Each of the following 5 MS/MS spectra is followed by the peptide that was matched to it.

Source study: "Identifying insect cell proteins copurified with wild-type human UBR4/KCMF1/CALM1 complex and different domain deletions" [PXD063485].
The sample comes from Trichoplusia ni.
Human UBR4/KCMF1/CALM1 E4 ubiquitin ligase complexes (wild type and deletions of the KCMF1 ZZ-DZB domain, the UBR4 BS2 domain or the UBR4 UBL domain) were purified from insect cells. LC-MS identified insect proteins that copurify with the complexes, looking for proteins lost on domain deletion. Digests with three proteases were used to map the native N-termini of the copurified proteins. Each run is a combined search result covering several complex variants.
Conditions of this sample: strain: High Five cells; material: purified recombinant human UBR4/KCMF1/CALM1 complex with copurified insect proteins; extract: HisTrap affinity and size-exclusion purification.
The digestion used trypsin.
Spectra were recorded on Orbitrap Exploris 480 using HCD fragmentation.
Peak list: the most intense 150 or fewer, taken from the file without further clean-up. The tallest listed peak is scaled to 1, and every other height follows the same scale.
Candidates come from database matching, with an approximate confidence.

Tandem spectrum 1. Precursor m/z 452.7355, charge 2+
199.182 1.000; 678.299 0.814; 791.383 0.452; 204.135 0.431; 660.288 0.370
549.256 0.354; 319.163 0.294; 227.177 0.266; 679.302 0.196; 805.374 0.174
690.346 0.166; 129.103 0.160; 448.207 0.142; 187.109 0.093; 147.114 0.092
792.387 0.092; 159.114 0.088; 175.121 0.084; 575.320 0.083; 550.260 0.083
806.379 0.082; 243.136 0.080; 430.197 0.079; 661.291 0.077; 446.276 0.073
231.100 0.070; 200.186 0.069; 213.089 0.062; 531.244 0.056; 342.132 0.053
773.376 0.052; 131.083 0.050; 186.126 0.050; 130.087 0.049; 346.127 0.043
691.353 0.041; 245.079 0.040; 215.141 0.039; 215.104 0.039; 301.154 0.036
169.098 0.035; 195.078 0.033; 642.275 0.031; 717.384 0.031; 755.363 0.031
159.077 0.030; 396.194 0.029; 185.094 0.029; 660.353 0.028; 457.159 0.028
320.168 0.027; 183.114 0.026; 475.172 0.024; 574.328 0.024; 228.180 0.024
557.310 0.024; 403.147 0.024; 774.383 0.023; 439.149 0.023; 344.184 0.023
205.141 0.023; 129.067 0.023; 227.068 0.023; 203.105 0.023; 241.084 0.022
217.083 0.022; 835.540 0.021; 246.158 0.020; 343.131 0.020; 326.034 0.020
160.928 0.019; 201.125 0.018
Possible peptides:
#1 LLETEDGK 0.99
Identified fragments: 129.103: y1-18 | 130.087: y1-17 | 147.114: y1 | 186.126: y2-18 | 187.109: y2-17 | 199.182: a2 | 200.186: a2 iso1 | 203.105: int(ET-28) | 204.135: y2 | 205.141: y2 iso1 | 213.089: int(ET-18) | 215.141: int(LE-28) | 217.083: int(ED-28) | 227.068: int(ED-18) | 227.177: b2 | 228.180: b2 iso1 | 231.100: int(ET) | 243.136: int(LE) | 245.079: int(ED) | 301.154: y3-18 | 319.163: y3 | 320.168: y3 iso1 | 344.184: int(LET) | 346.127: int(TED) | 396.194: y7^2 | 403.147: int(TEDG) | 430.197: y4-18 | 448.207: y4 | 475.172: int(ETED) | 531.244: y5-18 | 549.256: y5 | 550.260: y5 iso1 | 660.288: y6-18 | 661.291: y6-18 iso1 | 678.299: y6 | 679.302: y6 iso1 | 773.376: y7-18 | 774.383: y7-18 iso1 | 791.383: y7 | 792.387: y7 iso1

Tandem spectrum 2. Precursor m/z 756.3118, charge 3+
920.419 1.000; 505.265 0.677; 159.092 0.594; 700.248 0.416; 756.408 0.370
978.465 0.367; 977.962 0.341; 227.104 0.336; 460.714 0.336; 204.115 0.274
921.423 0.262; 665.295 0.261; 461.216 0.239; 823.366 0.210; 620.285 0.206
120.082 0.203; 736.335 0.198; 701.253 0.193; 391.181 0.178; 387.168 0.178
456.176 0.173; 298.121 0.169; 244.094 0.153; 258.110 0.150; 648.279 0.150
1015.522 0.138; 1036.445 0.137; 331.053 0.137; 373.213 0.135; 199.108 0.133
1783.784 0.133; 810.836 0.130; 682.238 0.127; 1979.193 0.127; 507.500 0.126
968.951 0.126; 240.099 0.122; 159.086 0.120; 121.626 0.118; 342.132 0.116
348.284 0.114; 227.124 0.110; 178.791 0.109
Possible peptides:
#1 EQFGWPEDNEDPSAC[+57.0215]PSSSK 0.90
Identified fragments: 120.082: imm F | 159.092: imm W | 199.108: int(PE-28) | 227.104: int(PE) | 240.099: b2-18 | 244.094: int(NE) | 258.110: b2 | 342.132: int(PED) | 387.168: b3-18 | 391.181: y4-17 | 456.176: int(PEDN) | 460.714: y9^2 | 461.216: y9^2 iso1 | 505.265: y5 | 620.285: a5 | 648.279: b5 | 665.295: y6 | 700.248: int(PEDNED) | 701.253: int(PEDNED) iso1 | 736.335: y7 | 823.366: y8 | 920.419: y9 | 921.423: y9 iso1

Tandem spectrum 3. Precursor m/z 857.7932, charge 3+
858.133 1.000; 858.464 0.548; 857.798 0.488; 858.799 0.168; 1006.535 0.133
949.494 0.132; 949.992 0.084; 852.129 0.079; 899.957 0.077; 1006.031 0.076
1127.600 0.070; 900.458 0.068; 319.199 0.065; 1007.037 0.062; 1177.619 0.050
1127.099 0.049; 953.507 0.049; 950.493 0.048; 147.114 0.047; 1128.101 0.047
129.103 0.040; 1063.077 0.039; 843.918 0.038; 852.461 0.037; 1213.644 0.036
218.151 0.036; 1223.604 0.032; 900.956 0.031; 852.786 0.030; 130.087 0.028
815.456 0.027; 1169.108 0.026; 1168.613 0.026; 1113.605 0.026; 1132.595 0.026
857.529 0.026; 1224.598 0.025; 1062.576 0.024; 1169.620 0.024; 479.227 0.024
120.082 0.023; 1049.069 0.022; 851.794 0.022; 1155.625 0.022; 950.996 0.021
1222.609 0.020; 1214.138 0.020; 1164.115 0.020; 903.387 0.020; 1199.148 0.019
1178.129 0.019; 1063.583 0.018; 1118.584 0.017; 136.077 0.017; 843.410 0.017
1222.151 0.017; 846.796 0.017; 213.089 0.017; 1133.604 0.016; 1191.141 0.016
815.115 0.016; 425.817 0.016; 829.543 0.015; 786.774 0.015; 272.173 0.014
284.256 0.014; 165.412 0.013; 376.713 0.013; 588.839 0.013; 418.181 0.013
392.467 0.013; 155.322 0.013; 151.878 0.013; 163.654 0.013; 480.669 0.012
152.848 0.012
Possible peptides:
#1 ERANSSEELLEREAALVLLETAK 0.90
Identified fragments: 129.103: y1-18 | 130.087: y1-17 | 147.114: y1 | 218.151: y2 | 319.199: y3 | 843.410: b15^2 | 851.794: p-18^3 | 852.129: p-17^3 | 852.461: p-17^3 iso1 | 857.798: p^3 | 858.133: p^3 iso1 | 858.464: p^3 iso2 | 858.799: p^3 iso3 | 899.957: b16^2 | 900.458: b16^2 iso1 | 900.956: b16^2 iso2 | 903.387: b8 | 949.494: b17^2 | 949.992: b17^2 iso1 | 950.493: b17^2 iso2 | 950.996: b17^2 iso3 | 1006.031: b18^2 | 1006.535: b18^2 iso1 | 1007.037: b18^2 iso2 | 1062.576: b19^2 | 1063.077: b19^2 iso1 | 1063.583: b19^2 iso2 | 1118.584: b20-17^2 | 1127.099: b20^2 | 1127.600: b20^2 iso1 | 1128.101: b20^2 iso2 | 1168.613: b21-18^2 | 1169.108: b21-18^2 iso1 | 1169.620: b21-18^2 iso2 | 1177.619: b21^2 | 1178.129: b21^2 iso1

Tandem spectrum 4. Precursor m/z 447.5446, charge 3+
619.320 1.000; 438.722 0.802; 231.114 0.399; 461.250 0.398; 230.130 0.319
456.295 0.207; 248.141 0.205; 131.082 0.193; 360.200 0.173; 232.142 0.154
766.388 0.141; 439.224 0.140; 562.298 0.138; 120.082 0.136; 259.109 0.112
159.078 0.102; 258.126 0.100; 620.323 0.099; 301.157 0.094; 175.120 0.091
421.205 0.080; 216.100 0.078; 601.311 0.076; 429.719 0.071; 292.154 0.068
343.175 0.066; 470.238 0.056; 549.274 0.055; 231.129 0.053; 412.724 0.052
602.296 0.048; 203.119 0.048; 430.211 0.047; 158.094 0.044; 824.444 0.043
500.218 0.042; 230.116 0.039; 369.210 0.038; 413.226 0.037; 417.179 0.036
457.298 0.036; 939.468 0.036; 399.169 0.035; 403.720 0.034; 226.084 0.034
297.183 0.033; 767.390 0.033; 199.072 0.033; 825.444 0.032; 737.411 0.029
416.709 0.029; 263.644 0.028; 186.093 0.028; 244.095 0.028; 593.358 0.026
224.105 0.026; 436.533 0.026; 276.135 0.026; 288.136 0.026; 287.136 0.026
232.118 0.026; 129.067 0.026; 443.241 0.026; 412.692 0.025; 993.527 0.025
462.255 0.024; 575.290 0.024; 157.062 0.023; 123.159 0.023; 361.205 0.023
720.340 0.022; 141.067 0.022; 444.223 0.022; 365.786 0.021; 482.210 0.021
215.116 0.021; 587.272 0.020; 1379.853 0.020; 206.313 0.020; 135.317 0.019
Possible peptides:
#1 NESADSGSHPALR 0.99
Identified fragments: 158.094: y1-17 | 175.120: y1 | 216.100: a2 | 226.084: b2-18 | 244.095: b2 | 297.183: y5^2 | 360.200: y7-18^2 | 369.210: y7^2 | 403.720: y8-18^2 | 412.724: y8^2 | 413.226: y8^2 iso1 | 456.295: y4 | 457.298: y4 iso1 | 470.238: y9^2 | 549.274: y11^2 | 593.358: y5 | 737.411: y7 | 824.444: y8 | 825.444: y8 iso1 | 939.468: y9

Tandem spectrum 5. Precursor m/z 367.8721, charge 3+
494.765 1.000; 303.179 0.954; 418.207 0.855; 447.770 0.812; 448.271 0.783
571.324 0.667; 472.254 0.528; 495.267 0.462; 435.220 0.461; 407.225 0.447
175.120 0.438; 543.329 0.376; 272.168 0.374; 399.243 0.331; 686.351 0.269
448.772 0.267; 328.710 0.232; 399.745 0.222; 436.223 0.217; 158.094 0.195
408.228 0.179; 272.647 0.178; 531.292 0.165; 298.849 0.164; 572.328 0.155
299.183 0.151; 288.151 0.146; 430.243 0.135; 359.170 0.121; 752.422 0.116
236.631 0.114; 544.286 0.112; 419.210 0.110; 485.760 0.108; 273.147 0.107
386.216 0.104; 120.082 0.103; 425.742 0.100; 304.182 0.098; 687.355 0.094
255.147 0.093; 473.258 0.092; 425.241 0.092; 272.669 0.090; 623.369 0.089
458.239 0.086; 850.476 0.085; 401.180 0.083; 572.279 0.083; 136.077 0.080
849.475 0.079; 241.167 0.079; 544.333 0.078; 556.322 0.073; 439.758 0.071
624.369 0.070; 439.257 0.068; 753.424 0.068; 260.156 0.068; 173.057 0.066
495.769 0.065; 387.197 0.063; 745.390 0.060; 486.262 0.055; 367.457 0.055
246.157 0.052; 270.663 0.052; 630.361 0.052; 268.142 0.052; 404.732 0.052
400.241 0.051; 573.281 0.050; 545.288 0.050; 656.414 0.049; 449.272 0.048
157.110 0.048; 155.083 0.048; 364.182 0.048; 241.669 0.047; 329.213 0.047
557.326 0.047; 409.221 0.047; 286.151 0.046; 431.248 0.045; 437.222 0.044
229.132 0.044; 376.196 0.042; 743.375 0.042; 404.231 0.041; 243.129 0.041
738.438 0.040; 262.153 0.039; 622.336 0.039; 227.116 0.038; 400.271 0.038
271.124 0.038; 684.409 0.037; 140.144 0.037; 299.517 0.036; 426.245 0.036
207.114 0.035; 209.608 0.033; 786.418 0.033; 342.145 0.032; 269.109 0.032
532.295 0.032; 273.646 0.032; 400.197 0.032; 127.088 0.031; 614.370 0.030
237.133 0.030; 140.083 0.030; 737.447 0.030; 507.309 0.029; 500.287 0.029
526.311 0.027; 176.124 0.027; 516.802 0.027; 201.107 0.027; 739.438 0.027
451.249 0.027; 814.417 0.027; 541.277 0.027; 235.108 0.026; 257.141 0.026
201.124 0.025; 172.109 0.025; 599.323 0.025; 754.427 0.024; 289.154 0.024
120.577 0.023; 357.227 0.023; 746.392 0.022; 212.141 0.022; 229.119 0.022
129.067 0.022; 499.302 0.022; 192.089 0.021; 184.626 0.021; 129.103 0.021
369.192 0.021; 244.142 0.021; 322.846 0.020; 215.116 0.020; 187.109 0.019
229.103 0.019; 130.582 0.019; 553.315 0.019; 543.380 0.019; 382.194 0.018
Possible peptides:
#1 ISRDVLDGAR 0.99
Identified fragments: 129.067: int(GA) | 157.110: y1-18 | 158.094: y1-17 | 173.057: int(DG) | 175.120: y1 | 176.124: y1 iso1 | 201.124: b2 | 209.608: y4^2 | 229.119: int(LD) | 229.132: y2-17 | 236.631: b4^2 | 237.133: b4^2 iso1 | 244.142: int(SR) | 246.157: y2 | 257.141: y5-18^2 | 286.151: y3-17 | 303.179: y3 | 304.182: y3 iso1 | 357.227: b3 | 359.170: int(SRD) | 400.197: y4-18 | 401.180: y4-17 | 418.207: y4 | 419.210: y4 iso1 | 451.249: y8^2 | 458.239: int(SRDV) | 472.254: b4 | 473.258: b4 iso1 | 485.760: y9-18^2 | 486.262: y9-18^2 iso1 | 494.765: y9^2 | 495.267: y9^2 iso1 | 495.769: y9^2 iso2 | 531.292: y5 | 532.295: y5 iso1 | 543.329: a5 | 544.333: a5 iso1 | 553.315: b5-18 | 571.324: b5 | 572.328: b5 iso1 | 630.361: y6 | 656.414: a6 | 684.409: b6 | 745.390: y7 | 746.392: y7 iso1